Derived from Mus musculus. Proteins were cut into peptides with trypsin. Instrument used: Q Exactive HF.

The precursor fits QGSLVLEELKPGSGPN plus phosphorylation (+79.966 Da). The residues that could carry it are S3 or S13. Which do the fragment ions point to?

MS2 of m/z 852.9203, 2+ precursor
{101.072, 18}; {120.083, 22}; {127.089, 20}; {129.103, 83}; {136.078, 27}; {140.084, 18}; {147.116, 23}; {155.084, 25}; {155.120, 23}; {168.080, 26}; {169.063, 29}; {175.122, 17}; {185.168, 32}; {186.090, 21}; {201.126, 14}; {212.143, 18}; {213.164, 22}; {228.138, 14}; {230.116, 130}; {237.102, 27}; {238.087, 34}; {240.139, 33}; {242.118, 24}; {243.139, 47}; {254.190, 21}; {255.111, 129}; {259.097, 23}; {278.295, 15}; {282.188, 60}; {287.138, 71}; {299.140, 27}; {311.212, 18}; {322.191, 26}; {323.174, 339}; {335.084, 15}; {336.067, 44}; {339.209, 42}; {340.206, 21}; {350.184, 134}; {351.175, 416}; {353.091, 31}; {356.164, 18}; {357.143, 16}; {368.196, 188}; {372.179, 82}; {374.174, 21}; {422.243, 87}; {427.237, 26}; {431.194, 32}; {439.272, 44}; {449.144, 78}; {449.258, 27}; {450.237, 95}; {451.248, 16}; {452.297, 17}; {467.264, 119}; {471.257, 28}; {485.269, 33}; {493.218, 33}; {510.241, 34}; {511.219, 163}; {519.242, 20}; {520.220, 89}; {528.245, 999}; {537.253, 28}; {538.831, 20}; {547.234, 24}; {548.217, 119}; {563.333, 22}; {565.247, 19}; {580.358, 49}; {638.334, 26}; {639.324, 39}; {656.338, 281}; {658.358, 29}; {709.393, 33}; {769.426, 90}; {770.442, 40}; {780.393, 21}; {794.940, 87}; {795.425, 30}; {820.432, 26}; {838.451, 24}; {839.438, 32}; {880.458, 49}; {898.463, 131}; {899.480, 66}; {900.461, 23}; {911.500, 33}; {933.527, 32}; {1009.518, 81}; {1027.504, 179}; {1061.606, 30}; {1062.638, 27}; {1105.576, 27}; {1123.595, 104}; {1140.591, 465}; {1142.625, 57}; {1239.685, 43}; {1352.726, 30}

Position of the modification: S3. Written out: QGS[Phospho]LVLEELKPGSGPN. The ion evidence from y6+ at 528.245, y7+ at 656.338 and y11+ at 1140.591 matches a modified S3 and not a modification on S13.

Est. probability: 0.99
Annotation:
| m/z | ion |
|---|---|
| 528.245 | y6+ |
| 1140.591 | y11+ |
| 656.338 | y7+ |
| 368.196 | b4-H3PO4+ |
| 1027.504 | y10+ |
| 511.219 | y6-NH3+ |
| 898.463 | y9+ |
| 230.116 | y2+ |
| 255.111 | b3-H3PO4+ |
| 548.217 | b5-NH3+ |
| 467.264 | b5-H3PO4+ |
| 769.426 | y8+ |
| 372.179 | int LEE |
| 1009.518 | y10-H2O+ |
| 449.144 | b4-NH3+ |
| 287.138 | y3+ |
| 580.358 | b6-H3PO4+ |
| 880.458 | y9-H2O+ |
| 336.067 | b3-NH3+ |
| 1239.685 | y12+ |
| 639.324 | y7-NH3+ |
| 510.241 | y6-H2O+ |
| 709.393 | b7-H3PO4+ |
| 185.168 | int LV-CO |
| 431.194 | y5+ |
| 353.091 | b3+ |
| 1352.726 | y13+ |
| 169.063 | b2-NH3+ |
| 299.140 | int PGSG |
| 638.334 | y7-H2O+ |
| 168.080 | b2-H2O+ |
| 155.084 | int PG |
| 547.234 | b5-H2O+ |
| 838.451 | b8-H3PO4+ |
| 213.164 | int LV |
| 374.174 | y4+ |
| 780.393 | y15-NH3++ |
| 186.090 | b2+ |
| 127.089 | int PG-CO |
| 565.247 | b5+ |
| 101.072 | a1+ |
| 356.164 | y4-H2O+ |
| 357.143 | y4-NH3+ |
| 335.084 | b3-H2O+ |